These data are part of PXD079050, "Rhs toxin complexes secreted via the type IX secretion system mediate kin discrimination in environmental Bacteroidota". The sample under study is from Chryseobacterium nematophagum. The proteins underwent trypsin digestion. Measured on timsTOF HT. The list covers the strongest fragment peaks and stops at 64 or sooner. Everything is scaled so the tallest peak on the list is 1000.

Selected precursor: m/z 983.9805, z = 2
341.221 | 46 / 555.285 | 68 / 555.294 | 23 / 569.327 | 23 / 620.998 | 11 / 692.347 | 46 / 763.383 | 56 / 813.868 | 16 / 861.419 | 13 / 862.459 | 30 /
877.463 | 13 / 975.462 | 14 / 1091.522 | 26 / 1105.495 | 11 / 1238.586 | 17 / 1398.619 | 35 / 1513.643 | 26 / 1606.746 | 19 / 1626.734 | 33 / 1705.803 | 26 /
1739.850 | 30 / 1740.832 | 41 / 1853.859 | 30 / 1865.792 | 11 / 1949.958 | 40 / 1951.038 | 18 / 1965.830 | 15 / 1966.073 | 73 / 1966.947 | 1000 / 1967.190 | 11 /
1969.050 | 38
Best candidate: INILDC[Carbamidomethyl]FNDVAHGHVDK
Posterior probability: 0.99
Modified residues: carbamidomethylation on C6
Formula: C85H131N25O27S
Monoisotopic mass: 1965.9367 Da
Intensity explained: 82%
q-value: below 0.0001
Identified fragments: b3+ = 341.221 | y5+ = 555.285 | b5+ = 569.327 | y6+ = 692.347 | y7+ = 763.383 | y14++ = 813.868 | y8+ = 862.459 | parent-NH3++ = 975.462 | y10+ = 1091.522 | b9+ = 1105.495 | y11+ = 1238.586 | y12+ = 1398.619 | y13+ = 1513.643 | b14+ = 1606.746 | y14+ = 1626.734 | b15+ = 1705.803 | y16+ = 1853.859 | parent+ = 1966.947